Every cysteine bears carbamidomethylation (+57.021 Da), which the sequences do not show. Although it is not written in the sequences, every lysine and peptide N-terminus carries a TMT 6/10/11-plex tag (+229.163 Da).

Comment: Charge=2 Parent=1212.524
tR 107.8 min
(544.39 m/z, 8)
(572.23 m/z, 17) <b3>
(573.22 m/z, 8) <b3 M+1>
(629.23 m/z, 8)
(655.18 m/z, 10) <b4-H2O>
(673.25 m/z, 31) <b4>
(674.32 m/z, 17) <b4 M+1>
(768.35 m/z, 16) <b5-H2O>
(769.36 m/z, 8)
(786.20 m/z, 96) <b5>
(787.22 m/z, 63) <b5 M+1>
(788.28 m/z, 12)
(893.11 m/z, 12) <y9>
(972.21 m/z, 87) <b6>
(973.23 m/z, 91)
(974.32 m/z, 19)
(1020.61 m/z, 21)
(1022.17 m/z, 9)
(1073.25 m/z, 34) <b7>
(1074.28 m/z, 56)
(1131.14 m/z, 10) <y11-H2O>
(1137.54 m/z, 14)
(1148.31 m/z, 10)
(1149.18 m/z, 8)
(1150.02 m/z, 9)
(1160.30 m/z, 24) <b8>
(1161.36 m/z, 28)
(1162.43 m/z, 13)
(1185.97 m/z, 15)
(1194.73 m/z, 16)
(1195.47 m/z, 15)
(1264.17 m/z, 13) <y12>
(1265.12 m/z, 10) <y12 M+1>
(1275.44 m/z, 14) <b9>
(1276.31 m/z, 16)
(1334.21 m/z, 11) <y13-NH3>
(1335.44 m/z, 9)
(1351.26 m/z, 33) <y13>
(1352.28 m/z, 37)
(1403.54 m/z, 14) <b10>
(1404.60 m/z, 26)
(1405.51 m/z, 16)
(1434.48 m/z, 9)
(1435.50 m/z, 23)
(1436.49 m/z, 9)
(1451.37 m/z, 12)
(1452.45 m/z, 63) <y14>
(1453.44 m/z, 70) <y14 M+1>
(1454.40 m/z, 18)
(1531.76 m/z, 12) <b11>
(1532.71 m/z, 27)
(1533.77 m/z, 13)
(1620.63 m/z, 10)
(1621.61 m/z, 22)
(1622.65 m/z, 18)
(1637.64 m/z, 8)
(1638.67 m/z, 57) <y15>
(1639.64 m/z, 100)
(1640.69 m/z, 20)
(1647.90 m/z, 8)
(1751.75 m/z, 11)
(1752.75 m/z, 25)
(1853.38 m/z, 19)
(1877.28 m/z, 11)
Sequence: DNLTLWTSDQQDDDGGEGNN[Deamidated], 0.40 or DNLTLWTSDQ[Deamidated]QDDDGGEGNN, 0.25 or DNLTLWTSDQQDDDGGEGN[Deamidated]N, 0.20 or DNLTLWTSDQQ[Deamidated]DDDGGEGNN, 0.10
Same sequence; the site is what is uncertain.
Source protein: 14-3-3 protein gamma (YWHAG, P61981)
Measured neutral mass: 2423.033 Da

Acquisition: Sample organism: Homo sapiens. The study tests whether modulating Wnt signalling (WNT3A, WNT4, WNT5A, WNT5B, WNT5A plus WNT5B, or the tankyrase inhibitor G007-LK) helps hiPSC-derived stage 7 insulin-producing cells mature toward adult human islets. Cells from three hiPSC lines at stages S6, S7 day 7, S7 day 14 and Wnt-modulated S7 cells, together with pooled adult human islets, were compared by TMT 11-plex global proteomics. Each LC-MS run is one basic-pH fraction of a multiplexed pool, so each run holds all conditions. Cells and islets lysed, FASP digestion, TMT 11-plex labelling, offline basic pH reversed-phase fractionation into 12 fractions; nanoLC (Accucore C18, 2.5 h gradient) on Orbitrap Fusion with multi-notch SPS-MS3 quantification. Sample conditions: run type: fraction series; material: hiPSC-derived pancreatic endocrine cells and adult pancreatic islets (mixed in TMT pool); extract: basic pH reversed-phase peptide fraction. Protease: trypsin. The instrument in this experiment was Orbitrap Fusion; ions were fragmented by CID. The fragment scans are low resolution (about ±0.5 m/z).